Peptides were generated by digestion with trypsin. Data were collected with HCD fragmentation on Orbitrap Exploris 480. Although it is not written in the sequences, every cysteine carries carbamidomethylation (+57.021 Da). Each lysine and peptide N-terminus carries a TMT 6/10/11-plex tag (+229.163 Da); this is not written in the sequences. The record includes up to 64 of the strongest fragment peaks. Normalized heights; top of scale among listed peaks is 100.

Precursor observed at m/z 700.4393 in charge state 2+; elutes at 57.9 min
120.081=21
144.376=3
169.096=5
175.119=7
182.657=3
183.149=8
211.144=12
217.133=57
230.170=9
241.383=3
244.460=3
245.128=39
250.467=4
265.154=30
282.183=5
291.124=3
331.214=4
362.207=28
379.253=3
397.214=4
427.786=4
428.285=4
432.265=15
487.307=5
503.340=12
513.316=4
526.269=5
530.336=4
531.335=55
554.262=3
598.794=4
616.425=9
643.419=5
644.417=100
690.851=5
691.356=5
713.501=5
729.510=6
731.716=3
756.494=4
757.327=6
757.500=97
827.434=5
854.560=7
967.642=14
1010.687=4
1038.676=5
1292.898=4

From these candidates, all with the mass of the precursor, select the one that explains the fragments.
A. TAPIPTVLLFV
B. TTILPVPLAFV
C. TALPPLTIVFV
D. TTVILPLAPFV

Best fit: D

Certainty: 0.99
Peak labels: 120.08 [imm(F)] | 169.10 [AP internal] | 183.15 [LP-CO internal] | 211.14 [LP internal] | 217.13 [PF-CO internal] | 230.17 [intact tag] | 245.13 [PF internal] | 265.15 [y2] | 282.18 [PLA internal] | 331.21 [b1] | 362.21 [y3] | 432.27 [b2] | 503.34 [a3] | 531.34 [b3] | 616.43 [a4] | 644.42 [b4] | 729.51 [a5] | 757.50 [b5] | 854.56 [b6] | 967.64 [b7] | 1038.68 [b8]